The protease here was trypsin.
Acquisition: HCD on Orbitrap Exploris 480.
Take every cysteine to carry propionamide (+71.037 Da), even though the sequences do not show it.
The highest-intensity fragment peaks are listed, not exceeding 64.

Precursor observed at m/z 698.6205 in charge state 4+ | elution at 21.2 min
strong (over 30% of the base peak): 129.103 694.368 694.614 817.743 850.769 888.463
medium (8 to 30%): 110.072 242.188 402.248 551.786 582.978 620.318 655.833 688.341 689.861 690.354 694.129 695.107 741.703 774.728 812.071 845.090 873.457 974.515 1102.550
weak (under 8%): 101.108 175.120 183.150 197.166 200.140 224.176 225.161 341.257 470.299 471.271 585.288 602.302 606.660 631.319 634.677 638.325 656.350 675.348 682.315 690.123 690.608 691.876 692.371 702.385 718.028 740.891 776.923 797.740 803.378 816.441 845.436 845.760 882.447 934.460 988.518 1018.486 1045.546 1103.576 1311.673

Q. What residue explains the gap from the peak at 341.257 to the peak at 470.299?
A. The observed gap, 129.042, agrees with the residue mass of glutamate (E), 129.043.

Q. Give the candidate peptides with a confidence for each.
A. KLVEVAEREGAEAVAHGATGKGNDQVR
Confidence in the match: 0.99

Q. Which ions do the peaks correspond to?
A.
a1 101.108
immonium H 110.072
y1 175.120
b2-H2O 224.176
b2-NH3 225.161
b2 242.188
b3 341.257
y3 402.248
b4 470.299
y11^2 551.786
b17^3 582.978
b18^3 606.660
y12^2 620.318
y5 631.319
y25^4 638.325
y13^2 655.833
b12^2 656.350
y6 688.341
b13^2 691.876
prec-H2O^4 694.129
prec-NH3^4 694.368
prec-NH3^4 isotope 694.614
y21^3 718.028
y15^2 740.891
y22^3 741.703
y23^3 774.728
b15^2 776.923
y7 816.441
y24^3 817.743
y25^3 850.769
y8 873.457
y26^3 888.463
y9 974.515
b20^2 988.518
y10 1045.546
y11 1102.550